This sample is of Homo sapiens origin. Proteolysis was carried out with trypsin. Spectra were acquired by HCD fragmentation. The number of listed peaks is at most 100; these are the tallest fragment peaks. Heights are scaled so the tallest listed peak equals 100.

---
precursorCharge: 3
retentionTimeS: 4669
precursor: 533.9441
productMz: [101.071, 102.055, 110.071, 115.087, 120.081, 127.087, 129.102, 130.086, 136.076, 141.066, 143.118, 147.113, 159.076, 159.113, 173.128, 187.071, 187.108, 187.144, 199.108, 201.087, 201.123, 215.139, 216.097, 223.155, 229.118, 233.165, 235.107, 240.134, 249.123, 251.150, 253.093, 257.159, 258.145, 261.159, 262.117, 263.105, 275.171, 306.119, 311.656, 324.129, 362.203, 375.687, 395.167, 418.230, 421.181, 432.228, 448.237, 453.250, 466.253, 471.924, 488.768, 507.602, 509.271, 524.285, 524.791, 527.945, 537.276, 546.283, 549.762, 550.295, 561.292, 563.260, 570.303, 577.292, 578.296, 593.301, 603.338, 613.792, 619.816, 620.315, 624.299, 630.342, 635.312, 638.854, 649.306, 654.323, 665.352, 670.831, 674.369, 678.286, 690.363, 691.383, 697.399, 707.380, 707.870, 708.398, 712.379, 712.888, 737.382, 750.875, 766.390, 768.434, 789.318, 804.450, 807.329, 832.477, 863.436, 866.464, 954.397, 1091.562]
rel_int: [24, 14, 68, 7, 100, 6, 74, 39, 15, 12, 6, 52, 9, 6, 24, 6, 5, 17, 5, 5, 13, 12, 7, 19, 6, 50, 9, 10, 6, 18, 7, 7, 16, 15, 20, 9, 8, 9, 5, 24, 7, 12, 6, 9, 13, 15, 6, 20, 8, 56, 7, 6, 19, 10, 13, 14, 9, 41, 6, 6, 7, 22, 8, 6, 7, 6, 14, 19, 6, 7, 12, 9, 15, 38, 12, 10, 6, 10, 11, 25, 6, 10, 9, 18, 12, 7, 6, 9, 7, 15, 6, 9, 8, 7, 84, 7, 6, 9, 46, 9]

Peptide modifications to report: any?
Nope.

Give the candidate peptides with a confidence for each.
* ADHAARQLLDFSQK	confident, 99%

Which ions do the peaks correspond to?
{"101.071": "Q immonium", "110.071": "H immonium", "120.081": "F immonium", "129.102": "y1-H2O", "130.086": "y1-NH3", "147.113": "y1", "159.076": "a2", "187.071": "b2", "257.159": "y2-H2O", "258.145": "y2-NH3", "275.171": "y2", "306.119": "b3-H2O", "311.656": "b6++", "324.129": "b3", "362.203": "y3", "375.687": "b7++", "395.167": "b4", "432.228": "b8++", "471.924": "y12+++", "488.768": "b9++", "509.271": "y4", "527.945": "parent-H2O+++", "537.276": "b10-H2O++", "546.283": "b10++", "603.338": "y10++", "619.816": "b11++", "620.315": "b11++ isotope", "624.299": "y5", "630.342": "y11-NH3++", "638.854": "y11++", "654.323": "b12-H2O++", "707.380": "y12++", "737.382": "y6", "1091.562": "b10"}